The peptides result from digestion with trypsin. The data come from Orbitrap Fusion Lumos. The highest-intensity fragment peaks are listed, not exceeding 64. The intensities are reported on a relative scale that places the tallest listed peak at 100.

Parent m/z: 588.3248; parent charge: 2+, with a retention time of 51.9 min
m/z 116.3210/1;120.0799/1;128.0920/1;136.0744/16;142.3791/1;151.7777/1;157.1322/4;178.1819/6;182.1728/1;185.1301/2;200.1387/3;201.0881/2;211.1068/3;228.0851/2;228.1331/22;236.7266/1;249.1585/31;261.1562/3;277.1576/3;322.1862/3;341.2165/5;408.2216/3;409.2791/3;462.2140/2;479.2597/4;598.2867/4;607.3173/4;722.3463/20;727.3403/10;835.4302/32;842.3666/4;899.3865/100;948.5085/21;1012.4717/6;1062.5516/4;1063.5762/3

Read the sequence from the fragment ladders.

The neutral mass calculated from the precursor m/z 588.3248 and charge 2+ is 1174.635 Da.

y ladder (C-terminus first), start = water + proton (19.018):
y2 261.1562: +242.1384 = a gap that fits E + L/I, or K + N (order open)
y3 408.2216: +147.0654 = F
y4 479.2597: +71.0381 = A
y5 607.3173: +128.0576 = Q
y6 722.3463: +115.0290 = D
y7 835.4302: +113.0839 = L/I
y8 948.5085: +113.0783 = L/I
y9 1062.5516: +114.0431 = N
Taking the last y ion from MH+ leaves 113.09 = L/I

The b ions, taken from the N-terminus, build up from a proton (1.007):
b2 228.1331: +227.1258 = a gap that fits A + R, or L/I + N, or Q + V (order open)
b3 341.2165: +113.0834 = L/I

Together the steps give LNLLDQAF[gap 242.1384], with each open stretch written as its mass. Mass does not tell L from I, so L stands for either.

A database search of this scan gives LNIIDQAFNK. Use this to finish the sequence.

NK weighs 242.138, for the gap of 242.1384.
The whole peptide comes to 1174.635 Da, against 1174.635 measured.

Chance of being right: 99%
Fragment ions: 120.0799 = imm(F); 200.1387 = a2; 211.1068 = b2-NH3; 228.1331 = b2; 261.1562 = y2; 341.2165 = b3; 408.2216 = y3; 479.2597 = y4; 607.3173 = y5; 722.3463 = y6; 835.4302 = y7; 948.5085 = y8; 1062.5516 = y9
Another precursor seems to contribute: YIGDEFEFR, charge 2, m/z 588.27; its peaks: 322.1862 = y2; 727.3403 = y5; 842.3666 = y6; 899.3865 = y7; 1012.4717 = y8